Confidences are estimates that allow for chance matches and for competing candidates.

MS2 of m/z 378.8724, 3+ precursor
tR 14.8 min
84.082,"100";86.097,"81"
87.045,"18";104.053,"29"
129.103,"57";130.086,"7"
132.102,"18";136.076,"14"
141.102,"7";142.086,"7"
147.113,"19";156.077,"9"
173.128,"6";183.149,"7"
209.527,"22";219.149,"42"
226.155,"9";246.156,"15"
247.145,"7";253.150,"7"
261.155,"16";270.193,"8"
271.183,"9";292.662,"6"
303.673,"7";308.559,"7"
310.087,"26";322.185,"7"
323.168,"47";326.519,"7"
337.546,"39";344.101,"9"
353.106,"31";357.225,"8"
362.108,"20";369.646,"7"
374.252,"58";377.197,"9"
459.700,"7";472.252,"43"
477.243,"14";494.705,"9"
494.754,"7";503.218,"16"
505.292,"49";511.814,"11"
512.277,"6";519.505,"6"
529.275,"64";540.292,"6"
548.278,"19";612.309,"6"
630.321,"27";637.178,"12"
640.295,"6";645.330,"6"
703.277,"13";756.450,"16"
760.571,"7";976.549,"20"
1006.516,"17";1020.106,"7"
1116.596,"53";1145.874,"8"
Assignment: RLSDGTMARK (confidence 99%)
Modifications: none | Theoretical neutral mass: 1133.5975 Da | Precursor error: -1.9 ppm | Protein: DNA (cytosine-5)-methyltransferase 1 (DNMT1, P26358) | Residues: 1445-1454 | Organism: Homo sapiens | Neutral mass: 1133.595 Da | Residues whose order the peaks leave open: R1-L2, A8-R9
Fragment matches: 84.082 imm. K-NH3; 86.097 imm. L/I; 529.275 b(5); 374.252 y(3); 129.103 y(1)-H2O; 505.292 y(4); 472.252 b(4); 104.053 imm. M; 630.321 b(6); 147.113 y(1); 357.225 b(3); 270.193 b(2); 303.673 y(5) 2+; 494.754 b(9) 2+; 253.150 y(4) 2+; 130.086 y(1)-NH3; 612.309 b(6)-H2O

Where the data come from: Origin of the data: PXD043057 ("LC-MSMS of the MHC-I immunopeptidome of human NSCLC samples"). Sample organism: Homo sapiens. Sample conditions: material: lung tumor tissue; clinical group: non-small cell lung carcinoma; extract: MHC class I immunoprecipitation (W6/32), eluted peptides. Note that the peptides were measured with no protease digestion. The instrument in this experiment was orbitrap.